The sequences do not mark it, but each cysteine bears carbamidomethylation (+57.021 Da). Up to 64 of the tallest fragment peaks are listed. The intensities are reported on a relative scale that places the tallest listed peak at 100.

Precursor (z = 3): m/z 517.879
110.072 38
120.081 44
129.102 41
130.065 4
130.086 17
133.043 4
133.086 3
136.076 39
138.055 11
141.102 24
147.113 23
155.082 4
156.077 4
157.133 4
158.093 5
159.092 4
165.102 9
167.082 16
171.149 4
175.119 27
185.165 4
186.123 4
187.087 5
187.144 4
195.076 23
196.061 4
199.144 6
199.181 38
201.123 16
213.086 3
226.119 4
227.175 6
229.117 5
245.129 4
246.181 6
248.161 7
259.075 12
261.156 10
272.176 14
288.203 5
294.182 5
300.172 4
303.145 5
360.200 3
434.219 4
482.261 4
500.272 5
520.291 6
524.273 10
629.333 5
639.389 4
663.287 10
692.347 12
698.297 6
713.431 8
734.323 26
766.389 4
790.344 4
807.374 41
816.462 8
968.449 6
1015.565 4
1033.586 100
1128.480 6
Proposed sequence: EM[+15.9949]FCSDHFAYTK (prob. 0.99)
PTMs: oxidation on M2 | Elemental formula: C68H94N16O22S2 | Explained intensity: 32% | Bonds covered: 7 of 11 | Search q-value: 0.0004 | Species: Spodoptera frugiperda | Measured neutral mass: 1550.615 Da | Residues the ladder does not order: E1-F3, S5-D6, A9-Y10
Interpreted peaks:
- immonium H, 110.072
- immonium F, 120.081
- y_1-H2O, 129.102
- y_1-NH3, 130.086
- immonium C(cam), 133.043
- immonium Y, 136.076
- y_1, 147.113
- b_2-CH4SO, 213.086
- y_2, 248.161
- b_2-H2O, 259.075
- y_4, 482.261
- y_5, 629.333
- y_6, 766.389
- y_8, 968.449
- y_9, 1128.480

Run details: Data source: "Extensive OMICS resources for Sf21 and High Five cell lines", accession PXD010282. Organisms in this study: Spodoptera frugiperda and Trichoplusia ni. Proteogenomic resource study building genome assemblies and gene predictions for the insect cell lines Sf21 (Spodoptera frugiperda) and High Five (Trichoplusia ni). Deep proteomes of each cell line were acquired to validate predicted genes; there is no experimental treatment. Experimental condition: strain: Sf21; material: cells; extract: tryptic peptides, high pH reversed-phase prefractionated; method: MaxQuant Andromeda peak list, HCD FTMS. Protease for the digest: trypsin. These are deconvoluted peaks, so an ion of higher charge, the precursor included, can appear at its 1+ m/z.